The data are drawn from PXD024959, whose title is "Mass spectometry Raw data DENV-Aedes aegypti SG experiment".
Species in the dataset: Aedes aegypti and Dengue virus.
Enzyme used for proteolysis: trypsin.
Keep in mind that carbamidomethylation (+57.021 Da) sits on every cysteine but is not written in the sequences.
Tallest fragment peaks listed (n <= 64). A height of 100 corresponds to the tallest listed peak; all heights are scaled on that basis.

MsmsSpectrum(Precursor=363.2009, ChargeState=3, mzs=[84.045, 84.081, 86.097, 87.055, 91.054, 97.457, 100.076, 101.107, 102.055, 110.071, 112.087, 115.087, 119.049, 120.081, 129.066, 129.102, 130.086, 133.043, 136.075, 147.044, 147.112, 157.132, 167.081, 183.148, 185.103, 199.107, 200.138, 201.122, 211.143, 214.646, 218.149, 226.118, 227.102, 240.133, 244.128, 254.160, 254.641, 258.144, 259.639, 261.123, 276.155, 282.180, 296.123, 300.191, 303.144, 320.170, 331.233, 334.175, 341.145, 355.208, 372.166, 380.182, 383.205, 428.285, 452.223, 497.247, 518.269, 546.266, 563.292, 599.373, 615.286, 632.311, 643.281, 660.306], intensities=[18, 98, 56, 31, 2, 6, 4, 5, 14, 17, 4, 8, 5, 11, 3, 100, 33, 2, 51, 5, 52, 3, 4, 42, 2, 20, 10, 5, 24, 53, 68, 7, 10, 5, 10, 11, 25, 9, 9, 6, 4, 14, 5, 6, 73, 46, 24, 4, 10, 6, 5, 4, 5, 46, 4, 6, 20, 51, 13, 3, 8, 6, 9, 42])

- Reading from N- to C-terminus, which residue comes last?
  Lysine, i.e. K.

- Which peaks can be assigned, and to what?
  y1 +K at 147.112; y2 +A at 218.149; y3 +I at 331.233; y4 +P at 428.285; y4^2 at 214.646; b2 +YR at 320.170; b4 +PE at 546.266; b5 +N at 660.306; y1-H2O at 129.102; y1-NH3 at 130.086; y2-H2O at 200.138; y2-NH3 at 201.122; b2-NH3 at 303.144; b5-NH3 at 643.281; a4 at 518.269; a5 at 632.311; int(PI-CO) at 183.148; int(PE-CO) at 199.107; int(PI) at 211.143; int(PE) at 227.102; int(RP) at 254.160; int(PIA) at 282.180; int(PEN) at 341.145; int(RPE) at 383.205; int(RPEN) at 497.247; imm E-H2O at 84.045; imm K-NH3 at 84.081; imm L/I at 86.097; imm N at 87.055; imm K at 101.107; imm E at 102.055; imm R-NH3 at 112.087; imm Y at 136.075

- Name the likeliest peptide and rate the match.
  1. YRPENPIAK (almost certain, 99%)